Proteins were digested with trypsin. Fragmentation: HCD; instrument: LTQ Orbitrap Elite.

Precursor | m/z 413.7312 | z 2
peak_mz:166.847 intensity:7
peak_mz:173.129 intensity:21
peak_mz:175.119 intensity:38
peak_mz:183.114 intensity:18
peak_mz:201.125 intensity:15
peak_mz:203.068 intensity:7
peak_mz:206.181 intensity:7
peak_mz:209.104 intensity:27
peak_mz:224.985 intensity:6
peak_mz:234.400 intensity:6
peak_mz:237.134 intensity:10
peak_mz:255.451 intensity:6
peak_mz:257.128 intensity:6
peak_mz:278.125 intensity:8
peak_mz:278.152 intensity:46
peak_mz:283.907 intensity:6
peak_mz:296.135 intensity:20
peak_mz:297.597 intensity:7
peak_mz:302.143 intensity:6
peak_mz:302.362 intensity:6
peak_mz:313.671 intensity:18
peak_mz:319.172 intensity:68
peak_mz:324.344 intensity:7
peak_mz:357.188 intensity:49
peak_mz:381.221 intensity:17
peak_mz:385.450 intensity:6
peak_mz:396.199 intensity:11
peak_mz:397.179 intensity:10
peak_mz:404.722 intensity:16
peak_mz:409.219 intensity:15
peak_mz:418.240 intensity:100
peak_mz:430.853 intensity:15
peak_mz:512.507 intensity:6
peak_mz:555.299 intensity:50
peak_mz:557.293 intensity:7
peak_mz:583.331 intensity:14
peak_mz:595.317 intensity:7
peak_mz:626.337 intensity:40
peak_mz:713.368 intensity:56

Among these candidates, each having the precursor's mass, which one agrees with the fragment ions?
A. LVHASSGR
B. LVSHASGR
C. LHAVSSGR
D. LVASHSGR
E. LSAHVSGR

Candidate E: LSAHVSGR.

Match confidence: 99%
Assignments: a2 at 173.129, y1 at 175.119, b2-H2O at 183.114, b2 at 201.125, int(AH) at 209.104, int(HV) at 237.134, int(SAH-H2O) at 278.125, y5^2+ at 278.152, int(SAH) at 296.135, y3-NH3 at 302.143, y6^2+ at 313.671, y3 at 319.172, y7^2+ at 357.188, precursor-H2O^2+ at 404.722, b4 at 409.219, y4 at 418.240, y5 at 555.299, b6 at 595.317, y6 at 626.337, y7 at 713.368